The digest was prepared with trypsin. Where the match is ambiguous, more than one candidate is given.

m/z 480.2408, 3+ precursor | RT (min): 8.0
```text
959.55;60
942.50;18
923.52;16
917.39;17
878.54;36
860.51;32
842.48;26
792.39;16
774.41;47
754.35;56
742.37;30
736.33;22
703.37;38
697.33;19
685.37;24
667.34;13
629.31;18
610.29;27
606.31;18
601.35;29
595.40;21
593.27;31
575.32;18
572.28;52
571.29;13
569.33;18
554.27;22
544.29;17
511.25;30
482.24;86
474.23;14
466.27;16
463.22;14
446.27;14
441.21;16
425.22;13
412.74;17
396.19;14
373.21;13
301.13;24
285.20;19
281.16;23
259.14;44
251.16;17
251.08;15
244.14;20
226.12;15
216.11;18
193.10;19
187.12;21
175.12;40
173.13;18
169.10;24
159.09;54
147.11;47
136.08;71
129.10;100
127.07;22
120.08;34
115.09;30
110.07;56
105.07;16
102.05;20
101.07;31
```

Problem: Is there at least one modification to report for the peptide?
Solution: No, none.

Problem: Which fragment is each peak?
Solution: 101.07 [imm Q] | 110.07 [imm H] | 136.08 [imm Y] | 175.12 [y1] | 301.13 [b2] | 425.22 [y3] | 482.24 [y4] | 544.29 [a5] | 554.27 [b5-H2O] | 572.28 [b5] | 593.27 [y5-NH3] | 610.29 [y5] | 685.37 [b6] | 697.33 [y6] | 736.33 [y7-H2O] | 754.35 [y7]

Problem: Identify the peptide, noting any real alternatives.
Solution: YHGTLIGSQGSYR
P(correct): 99%

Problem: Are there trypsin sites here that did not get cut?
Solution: Zero missed sites.

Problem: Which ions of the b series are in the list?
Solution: b2, b5 and b6.

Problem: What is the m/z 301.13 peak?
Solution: The identity of the m/z 301.13 peak is b2: the first 2 residues (YH), charge 1+.

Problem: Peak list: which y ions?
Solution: y1, y3, y4, y5, y6 and y7.